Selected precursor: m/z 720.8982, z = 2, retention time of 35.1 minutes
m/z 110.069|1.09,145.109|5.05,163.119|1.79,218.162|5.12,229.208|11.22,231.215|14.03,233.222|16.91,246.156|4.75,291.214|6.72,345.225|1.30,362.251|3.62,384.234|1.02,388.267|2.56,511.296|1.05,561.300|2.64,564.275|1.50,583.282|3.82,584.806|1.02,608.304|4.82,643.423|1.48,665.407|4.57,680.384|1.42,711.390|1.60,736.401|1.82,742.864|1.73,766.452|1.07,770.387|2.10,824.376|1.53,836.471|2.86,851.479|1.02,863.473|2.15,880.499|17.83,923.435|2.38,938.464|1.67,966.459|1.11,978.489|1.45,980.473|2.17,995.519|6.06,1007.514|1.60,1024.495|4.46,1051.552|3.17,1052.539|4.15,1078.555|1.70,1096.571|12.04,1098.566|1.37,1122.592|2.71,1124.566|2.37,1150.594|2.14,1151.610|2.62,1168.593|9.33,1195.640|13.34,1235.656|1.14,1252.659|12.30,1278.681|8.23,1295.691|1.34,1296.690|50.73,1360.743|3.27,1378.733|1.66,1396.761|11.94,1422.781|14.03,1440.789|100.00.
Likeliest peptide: unidentified
Observed mass: 1439.782 Da

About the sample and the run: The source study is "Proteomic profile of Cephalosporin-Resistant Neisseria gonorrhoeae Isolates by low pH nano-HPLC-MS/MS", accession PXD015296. The specimen is from Neisseria gonorrhoeae. Sample details: material: cells; medium: GC agar; time: 20 h growth; extract: whole-cell lysate, tryptic peptides; itraq channels: reference strain ATCC 49226 (114) and three cephalosporin-resistant clinical isolates (115, 116, 117). Digestion: trypsin. The data come from Q Exactive.